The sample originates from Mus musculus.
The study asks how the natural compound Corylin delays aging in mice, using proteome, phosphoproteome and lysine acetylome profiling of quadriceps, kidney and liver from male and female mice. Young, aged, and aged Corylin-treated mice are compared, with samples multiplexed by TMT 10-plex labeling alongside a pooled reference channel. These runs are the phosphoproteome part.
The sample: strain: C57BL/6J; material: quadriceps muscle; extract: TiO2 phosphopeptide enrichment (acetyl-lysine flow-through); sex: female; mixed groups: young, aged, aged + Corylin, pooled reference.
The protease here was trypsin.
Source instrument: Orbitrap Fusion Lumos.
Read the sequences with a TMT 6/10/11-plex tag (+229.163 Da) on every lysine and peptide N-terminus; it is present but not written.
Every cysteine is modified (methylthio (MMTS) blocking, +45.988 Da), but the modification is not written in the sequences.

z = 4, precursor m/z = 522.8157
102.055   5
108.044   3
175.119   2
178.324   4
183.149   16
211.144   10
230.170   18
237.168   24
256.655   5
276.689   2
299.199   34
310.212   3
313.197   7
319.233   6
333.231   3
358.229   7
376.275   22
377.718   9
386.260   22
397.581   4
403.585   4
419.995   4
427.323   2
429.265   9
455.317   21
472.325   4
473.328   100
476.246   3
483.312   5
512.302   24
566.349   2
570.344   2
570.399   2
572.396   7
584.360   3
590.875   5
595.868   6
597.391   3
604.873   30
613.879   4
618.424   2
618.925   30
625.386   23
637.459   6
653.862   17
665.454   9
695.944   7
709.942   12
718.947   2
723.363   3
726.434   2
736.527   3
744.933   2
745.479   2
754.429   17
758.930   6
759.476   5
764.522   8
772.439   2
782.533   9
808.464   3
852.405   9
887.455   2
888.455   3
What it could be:
  QAT(+79.97)LEPKPIVPK 0.99
Theoretical neutral mass: 2087.2364 Da; Error: -1.3 ppm; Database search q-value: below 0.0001; Protein: Junctophilin-2 (Jph2, Q9ET78); Residues: 619-630; Order taken from the database: T3-L4, P8-I9
Fragment ions:
102.055   5 imm. E
108.044   3 ?
175.119   2 ?
178.324   4 ?
183.149   16 internal PI-CO
211.144   10 internal PI
230.170   18 whole tag
237.168   24 y2(2+)
256.655   5 ?
276.689   2 ?
299.199   34 ?
310.212   3 internal PIV
313.197   7 ?
319.233   6 ?
333.231   3 ?
358.229   7 b1
376.275   22 y1
377.718   9 ?
386.260   22 ?
397.581   4 ?
403.585   4 ?
419.995   4 ?
427.323   2 ?
429.265   9 b2
455.317   21 y2-H2O
472.325   4 ?
473.328   100 y2
476.246   3 ?
483.312   5 ?
512.302   24 b3-H3PO4
566.349   2 internal EPK-H2O
570.344   2 ?
570.399   2 y6(2+)
572.396   7 y3
584.360   3 internal EPK
590.875   5 ?
595.868   6 ?
597.391   3 ?
604.873   30 b7-H3PO4(2+)
613.879   4 ?
618.424   2 ?
618.925   30 y7(2+)
625.386   23 b4-H3PO4
637.459   6 ?
653.862   17 b7(2+)
665.454   9 internal PKPI
695.944   7 ?
709.942   12 b9-H3PO4(2+)
718.947   2 ?
723.363   3 b4
726.434   2 ?
736.527   3 ?
744.933   2 ?
745.479   2 ?
754.429   17 b5-H3PO4
758.930   6 b9(2+)
759.476   5 b10-H3PO4(2+)
764.522   8 internal PKPIV
772.439   2 ?
782.533   9 y5
808.464   3 b10(2+)
852.405   9 b5
887.455   2 ?
888.455   3 ?